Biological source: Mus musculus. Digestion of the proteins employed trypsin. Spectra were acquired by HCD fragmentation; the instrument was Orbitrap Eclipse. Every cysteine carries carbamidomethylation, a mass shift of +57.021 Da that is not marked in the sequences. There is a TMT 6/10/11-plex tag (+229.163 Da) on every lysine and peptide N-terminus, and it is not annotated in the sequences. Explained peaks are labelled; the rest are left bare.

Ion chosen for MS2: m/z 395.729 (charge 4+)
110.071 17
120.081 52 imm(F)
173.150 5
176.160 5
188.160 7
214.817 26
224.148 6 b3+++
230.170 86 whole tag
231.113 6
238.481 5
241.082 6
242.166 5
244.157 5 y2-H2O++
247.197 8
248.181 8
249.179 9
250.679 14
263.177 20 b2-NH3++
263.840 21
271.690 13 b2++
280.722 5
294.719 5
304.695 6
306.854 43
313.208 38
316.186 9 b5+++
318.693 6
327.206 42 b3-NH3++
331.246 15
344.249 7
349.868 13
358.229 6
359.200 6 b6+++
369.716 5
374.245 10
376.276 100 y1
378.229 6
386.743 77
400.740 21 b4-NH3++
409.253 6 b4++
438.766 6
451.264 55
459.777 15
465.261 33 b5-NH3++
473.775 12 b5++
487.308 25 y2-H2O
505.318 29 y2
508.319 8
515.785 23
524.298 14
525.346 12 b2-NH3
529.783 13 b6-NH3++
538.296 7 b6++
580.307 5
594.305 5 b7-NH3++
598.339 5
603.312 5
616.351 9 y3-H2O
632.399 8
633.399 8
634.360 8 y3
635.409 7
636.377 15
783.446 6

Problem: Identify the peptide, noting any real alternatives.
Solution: RRQFEEEK
Assignment confidence: 0.99

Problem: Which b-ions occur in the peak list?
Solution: b2, b3, b4, b5 and b6.

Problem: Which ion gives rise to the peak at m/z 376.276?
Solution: For m/z 376.276, the assignment is y1: the last residue (K), charge 1+.